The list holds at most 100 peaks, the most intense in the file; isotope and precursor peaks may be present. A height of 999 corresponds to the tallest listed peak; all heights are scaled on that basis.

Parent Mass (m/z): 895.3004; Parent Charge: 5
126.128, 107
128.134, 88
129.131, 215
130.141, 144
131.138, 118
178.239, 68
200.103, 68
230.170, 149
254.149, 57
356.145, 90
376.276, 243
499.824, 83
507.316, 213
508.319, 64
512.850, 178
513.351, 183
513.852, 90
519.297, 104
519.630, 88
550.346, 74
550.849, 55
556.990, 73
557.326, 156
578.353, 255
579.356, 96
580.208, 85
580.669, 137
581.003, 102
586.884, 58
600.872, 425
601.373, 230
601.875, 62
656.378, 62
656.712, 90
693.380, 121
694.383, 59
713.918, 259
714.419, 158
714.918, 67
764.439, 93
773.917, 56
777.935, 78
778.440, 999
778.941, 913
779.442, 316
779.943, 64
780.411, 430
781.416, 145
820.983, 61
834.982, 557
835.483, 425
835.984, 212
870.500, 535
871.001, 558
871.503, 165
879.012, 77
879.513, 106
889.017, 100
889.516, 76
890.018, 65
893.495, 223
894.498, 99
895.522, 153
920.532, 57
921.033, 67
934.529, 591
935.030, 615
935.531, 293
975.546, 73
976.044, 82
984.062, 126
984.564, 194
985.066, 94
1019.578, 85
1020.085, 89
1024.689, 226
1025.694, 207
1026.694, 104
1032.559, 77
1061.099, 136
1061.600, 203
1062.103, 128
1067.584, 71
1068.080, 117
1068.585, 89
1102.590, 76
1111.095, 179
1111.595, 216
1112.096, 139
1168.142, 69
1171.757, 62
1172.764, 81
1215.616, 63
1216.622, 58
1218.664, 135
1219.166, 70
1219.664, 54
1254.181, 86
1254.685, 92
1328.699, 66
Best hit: [TMT6plex]-QSK[TMT6plex]PVTTPEEIAQVATISANGDK[TMT6plex]EIGNIISDAMK[TMT6plex]
Conf.: near certain
Elemental formula: C183[13C]16H335N45[15N]4O63S | Calculated monoisotopic mass: 4471.4655 Da | Backbone bonds with an ion: 19 of 33 | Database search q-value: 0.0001 | Organism: Felis catus | Measured neutral mass: 4471.466 Da | Order not fixed by the main ion series: Q1-V5, P8-E9, T16-I17, A19-D22, K23-I28
Fragment matches: 778.440 b10(2+), 778.941 b10(2+)+i, 935.030 b13(2+)+i, 934.529 b13(2+), 871.001 b12(2+)+i, 834.982 b11(2+), 870.500 b12(2+), 780.411 y5, 835.483 b11(2+)+i, 600.872 b7(2+), 779.442 b10(2+)+2i, 935.531 b13(2+)+2i, 713.918 b9(2+), 578.353 y3, 376.276 y1, 601.373 b7(2+)+i, 893.495 y6, 1111.595 y17(2+)+i, 129.131 reporter, 507.316 y2, 835.984 b11(2+)+2i, 1061.600 b16-18(2+)+i, 984.564 b14(2+)+i, 1111.095 y17(2+), 871.503 b12(2+)+2i, 714.419 b9(2+)+i, 230.170 intact tag, 781.416 y5+i, 130.141 reporter, 1112.096 y17(2+)+2i, 1061.099 b16-18(2+), 1062.103 b16-18(2+)+2i, 984.062 b14(2+), 693.380 y4, 131.138 reporter, 1068.080 y16(2+)+i, 126.128 reporter, 889.017 y12(2+), 894.498 y6+i, 579.356 y3+i, 985.066 b14(2+)+2i, 1254.685 b20-17(2+)+i, 356.145 internal-PEE, 1020.085 b15(2+)+i, 1068.585 y16(2+)+2i, 128.134 reporter, 1254.181 b20-17(2+), 1019.578 b15(2+), 499.824 b5(2+), 976.044 b14-17(2+)+i, 1102.590 y17-17(2+), 889.516 y12(2+)+i, 550.346 b6(2+), 975.546 b14-17(2+), 1067.584 y16(2+), 200.103 internal-AQ, 714.918 b9(2+)+2i, 890.018 y12(2+)+2i, 779.943 b10(2+)+3i, 508.319 y2+i, 601.875 b7(2+)+2i, 694.383 y4+i, 550.849 b6(2+)+i

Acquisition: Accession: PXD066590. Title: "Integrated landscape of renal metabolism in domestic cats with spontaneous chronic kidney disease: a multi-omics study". The biological source of the sample is Felis catus. The sample: material: kidney medulla. Proteolytic enzyme: trypsin. Data acquired on Orbitrap Fusion Lumos.